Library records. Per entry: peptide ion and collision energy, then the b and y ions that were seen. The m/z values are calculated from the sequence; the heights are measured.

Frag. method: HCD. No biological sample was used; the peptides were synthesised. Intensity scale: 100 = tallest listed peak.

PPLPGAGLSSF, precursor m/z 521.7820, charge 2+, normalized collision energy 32
166.086   100 <y1>,
195.113   4 <b2>,
253.118   45 <y2>,
308.197   23 <b3>,
340.150   5 <y3>,
590.330   43 <b7>,
703.414   34 <b8>,
735.367   4 <y8>,
790.446   23 <b9>,
877.478   18 <b10>

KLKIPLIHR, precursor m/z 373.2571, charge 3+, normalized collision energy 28
156.593   6 <y2 2+>,
175.119   26 <y1>,
213.135   8 <y3 2+>,
242.186   23 <b2>,
290.713   17 <b5 2+>,
312.178   65 <y2>,
318.203   52 <y5 2+>,
347.255   9 <b6 2+>,
370.281   7 <b3>,
374.745   5 <y6 2+>,
403.797   1 <b7 2+>,
425.262   100 <y3>,
438.793   6 <y7 2+>,
483.365   10 <b4>,
495.335   8 <y8 2+>,
538.346   27 <y4>,
580.418   3 <b5>,
635.399   62 <y5>,
693.502   6 <b6>,
748.483   9 <y6>

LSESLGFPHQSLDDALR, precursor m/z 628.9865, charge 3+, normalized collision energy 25
175.119   3 <y1>,
201.123   38 <b2>,
330.166   5 <b3>,
359.240   7 <y3>,
417.198   10 <b4>,
474.267   6 <y4>,
527.767   11 <y9 2+>,
530.282   5 <b5>,
576.294   75 <y10 2+>,
587.304   1 <b6>,
589.294   5 <y5>,
649.828   16 <y11 2+>,
678.339   100 <y12 2+>,
702.378   2 <y6>,
734.881   32 <y13 2+>,
778.397   68 <y14 2+>,
789.410   10 <y7>,
842.918   66 <y15 2+>,
886.434   69 <y16 2+>,
917.469   7 <y8>,
1054.528   2 <y9>,
1151.580   14 <y10>

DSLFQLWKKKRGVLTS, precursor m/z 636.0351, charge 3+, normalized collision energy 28
106.050   17 <y1>,
203.066   21 <b2>,
207.098   12 <y2>,
316.150   12 <b3>,
463.219   4 <b4>,
508.832   4 <y9 2+>,
601.872   8 <y10 2+>,
658.414   17 <y11 2+>,
722.443   38 <y12 2+>,
793.962   4 <b13 2+>,
795.978   100 <y13 2+>,
850.504   21 <b14 2+>,
852.520   42 <y14 2+>,
901.028   17 <b15 2+>

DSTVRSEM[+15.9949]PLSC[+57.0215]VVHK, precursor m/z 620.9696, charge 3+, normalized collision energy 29
147.113   13 <y1>,
203.066   13 <b2>,
284.172   20 <y2>,
304.114   2 <b3>,
321.673   2 <y5 2+>,
365.189   9 <y6 2+>,
383.240   7 <y3>,
388.183   6 <b7 2+>,
461.700   36 <b8 2+>,
470.258   40 <y8 2+>,
482.309   6 <y4>,
510.227   8 <b9 2+>,
543.775   8 <y9 2+>,
559.283   5 <b5>,
566.769   5 <b10 2+>,
608.297   1 <y10 2+>,
610.285   6 <b11 2+>,
642.339   17 <y5>,
646.315   2 <b6>,
729.371   100 <y6>,
729.863   9 <y12 2+>,
739.834   1 <b13 2+>,
775.358   31 <b7>,
779.397   17 <y13 2+>,
829.921   33 <y14 2+>,
842.455   12 <y7>,
857.898   3 <b15 2+>,
873.437   2 <y15 2+>,
922.393   74 <b8>,
939.508   56 <y8>,
1132.530   3 <b10>

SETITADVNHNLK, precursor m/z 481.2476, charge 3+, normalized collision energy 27
147.113   14 <y1>,
217.082   61 <b2>,
260.197   3 <y2>,
313.174   2 <y5 2+>,
318.130   12 <b3>,
362.709   7 <y6 2+>,
374.240   5 <y3>,
420.222   10 <y7 2+>,
455.741   18 <y8 2+>,
506.265   100 <y9 2+>,
511.299   7 <y4>,
562.807   30 <y10 2+>,
613.330   77 <y11 2+>,
625.342   14 <y5>,
677.852   3 <y12 2+>,
724.410   10 <y6>,
839.437   16 <y7>,
910.474   16 <y8>,
1011.522   40 <y9>

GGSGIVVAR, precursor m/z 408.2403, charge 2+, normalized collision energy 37
115.050   7 <b2>,
175.119   36 <y1>,
202.082   4 <b3>,
246.156   14 <y2>,
259.104   6 <b4>,
345.224   38 <y3>,
444.293   100 <y4>,
557.377   14 <y5>,
614.398   19 <y6>,
701.430   4 <y7>

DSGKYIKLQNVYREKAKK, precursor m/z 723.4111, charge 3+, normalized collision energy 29
147.113   61 <y1>,
203.066   6 <b2>,
275.208   17 <y2>,
346.245   11 <y3>,
388.183   17 <b4>,
551.246   33 <b5>,
568.333   6 <y9 2+>,
664.330   17 <b6>,
688.904   28 <y11 2+>,
752.952   39 <y12 2+>,
792.425   6 <b7>,
809.494   56 <y13 2+>,
891.025   100 <y14 2+>,
911.994   22 <b15 2+>,
947.513   22 <b16 2+>,
983.583   11 <y16 2+>,
1011.560   33 <b17 2+>

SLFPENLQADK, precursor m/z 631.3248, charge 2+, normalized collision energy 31
147.113   8 <y1>,
201.123   46 <b2>,
262.140   4 <y2>,
333.177   5 <y3>,
348.192   5 <b3>,
457.733   62 <y8 2+>,
461.235   6 <y4>,
531.267   26 <y9 2+>,
574.320   5 <y5>,
688.362   12 <y6>,
817.405   12 <y7>,
914.458   100 <y8>,
1061.526   15 <y9>

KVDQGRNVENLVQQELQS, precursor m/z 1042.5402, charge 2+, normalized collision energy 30
106.050   3 <y1>,
228.171   6 <b2>,
234.108   21 <y2>,
343.198   24 <b3>,
347.193   7 <y3>,
570.791   14 <b10 2+>,
604.294   12 <y5>,
627.333   31 <b11 2+>,
676.868   36 <b12 2+>,
684.379   11 <b6>,
732.352   16 <y6>,
740.897   41 <b13 2+>,
798.422   11 <b7>,
804.926   47 <b14 2+>,
869.448   100 <b15 2+>,
897.490   19 <b8>,
925.990   57 <b16 2+>,
990.019   50 <b17 2+>,
1026.533   23 <b9>,
1140.576   16 <b10>,
1253.660   22 <b11>,
1352.728   50 <b12>,
1480.787   11 <b13>

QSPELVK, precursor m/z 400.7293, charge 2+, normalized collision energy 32
147.113   71 <y1>,
216.098   9 <b2>,
246.181   37 <y2>,
293.184   100 <y5 2+>,
336.700   2 <y6 2+>,
359.265   32 <y3>,
488.308   27 <y4>,
555.277   5 <b5>,
585.361   83 <y5>,
672.393   11 <y6>

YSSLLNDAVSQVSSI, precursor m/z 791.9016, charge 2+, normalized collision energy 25
132.102   26 <y1>,
219.134   100 <y2>,
306.166   68 <y3>,
405.234   24 <y4>,
451.219   17 <b4>,
533.293   10 <y5>,
564.303   27 <b5>,
620.325   55 <y6>,
719.393   16 <y7>,
793.373   15 <b7>,
864.410   22 <b8>,
963.478   49 <b9>,
1050.510   12 <b10>,
1178.569   45 <b11>,
1277.637   34 <b12>

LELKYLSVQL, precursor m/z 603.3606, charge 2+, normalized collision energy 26
132.102   13 <y1>,
243.134   100 <b2>,
260.160   48 <y2>,
356.218   7 <b3>,
359.229   5 <y3>,
424.250   5 <b7 2+>,
446.261   6 <y4>,
473.784   8 <b8 2+>,
482.297   18 <y8 2+>,
484.313   4 <b4>,
537.813   20 <b9 2+>,
559.345   2 <y5>,
647.376   8 <b5>,
722.408   2 <y6>,
760.460   29 <b6>,
847.492   36 <b7>,
850.503   10 <y7>,
946.561   67 <b8>,
963.587   27 <y8>,
1074.619   13 <b9>,
1092.630   4 <y9>